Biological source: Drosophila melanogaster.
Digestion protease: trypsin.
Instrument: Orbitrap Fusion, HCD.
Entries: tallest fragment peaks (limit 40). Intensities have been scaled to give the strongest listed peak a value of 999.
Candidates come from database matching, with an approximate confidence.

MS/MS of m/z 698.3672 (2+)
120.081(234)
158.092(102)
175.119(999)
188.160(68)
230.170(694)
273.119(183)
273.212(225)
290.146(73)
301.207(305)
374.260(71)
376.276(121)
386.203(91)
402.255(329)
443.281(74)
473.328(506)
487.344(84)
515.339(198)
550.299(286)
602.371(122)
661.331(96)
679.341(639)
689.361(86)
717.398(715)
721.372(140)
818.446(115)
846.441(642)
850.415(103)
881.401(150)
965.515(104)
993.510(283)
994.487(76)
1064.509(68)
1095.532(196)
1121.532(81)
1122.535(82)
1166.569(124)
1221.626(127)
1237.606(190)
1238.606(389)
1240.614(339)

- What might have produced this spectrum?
  [TMT6plex]-ATISDEFLDR - 99%

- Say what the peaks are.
  175.119,y(1)
290.146,y(2)
550.299,y(4)
679.341,y(5)
881.401,y(7)
994.487,y(8)
1095.532,y(9)
301.207,b(1)
402.255,b(2)
515.339,b(3)
602.371,b(4)
717.398,b(5)
846.441,b(6)
993.510,b(7)
1221.626,b(9)
158.092,y(1)-NH3
273.119,y(2)-NH3
386.203,y(3)-NH3
661.331,y(5)-H2O
273.212,a(1)
374.260,a(2)
487.344,a(3)
818.446,a(6)
965.515,a(7)
689.361,prec-H2O^2
120.081,imm F
230.170,whole tag

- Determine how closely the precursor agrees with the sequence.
  With a calculated m/z of 698.3695, the error comes to -3.3 ppm.

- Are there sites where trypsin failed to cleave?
  Zero missed sites.